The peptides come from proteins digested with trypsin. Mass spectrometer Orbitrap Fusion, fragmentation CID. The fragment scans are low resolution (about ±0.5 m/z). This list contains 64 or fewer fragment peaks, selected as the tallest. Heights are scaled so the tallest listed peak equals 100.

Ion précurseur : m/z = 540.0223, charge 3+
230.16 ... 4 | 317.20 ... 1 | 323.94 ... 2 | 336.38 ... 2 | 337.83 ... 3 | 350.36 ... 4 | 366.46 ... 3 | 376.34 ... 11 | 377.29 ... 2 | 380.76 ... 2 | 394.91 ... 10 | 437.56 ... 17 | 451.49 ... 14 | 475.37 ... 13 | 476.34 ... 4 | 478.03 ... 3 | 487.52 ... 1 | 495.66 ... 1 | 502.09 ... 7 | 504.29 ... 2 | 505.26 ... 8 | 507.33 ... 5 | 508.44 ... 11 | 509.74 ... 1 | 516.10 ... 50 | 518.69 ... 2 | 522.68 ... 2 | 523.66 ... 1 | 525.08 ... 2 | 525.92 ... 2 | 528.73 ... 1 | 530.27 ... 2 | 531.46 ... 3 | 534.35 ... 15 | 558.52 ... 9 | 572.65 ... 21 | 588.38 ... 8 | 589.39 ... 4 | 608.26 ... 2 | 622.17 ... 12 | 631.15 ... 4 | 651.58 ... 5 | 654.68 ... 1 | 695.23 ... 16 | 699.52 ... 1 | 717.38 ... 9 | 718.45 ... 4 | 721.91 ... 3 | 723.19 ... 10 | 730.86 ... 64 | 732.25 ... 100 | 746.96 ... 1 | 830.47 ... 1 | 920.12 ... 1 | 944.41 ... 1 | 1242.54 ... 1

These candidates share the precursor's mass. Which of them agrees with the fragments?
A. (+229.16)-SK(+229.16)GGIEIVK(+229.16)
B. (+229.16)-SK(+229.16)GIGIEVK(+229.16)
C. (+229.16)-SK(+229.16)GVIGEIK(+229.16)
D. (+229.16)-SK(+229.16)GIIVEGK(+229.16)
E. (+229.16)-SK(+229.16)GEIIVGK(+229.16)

A, namely (+229.16)-SK(+229.16)GGIEIVK(+229.16).

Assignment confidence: confident
Ions assigned: {"b(6)^2+": 516.10, "b(7)^2+": 572.65, "parent-H2O^3+": 534.35, "b(5)^2+": 451.49, "y(2)": 475.37, "b(8)^2+": 622.17, "y(1)": 376.34, "b(4)^2+": 394.91, "y(4)": 717.38, "y(3)": 588.38, "y(8)^2+": 651.58, "y(3) 13C": 589.39, "y(2) 13C": 476.34, "y(4) 13C": 718.45, "y(4)-H2O^2+": 350.36, "b(2)^2+": 337.83, "b(3)^2+": 366.46, "y(1) 13C": 377.29}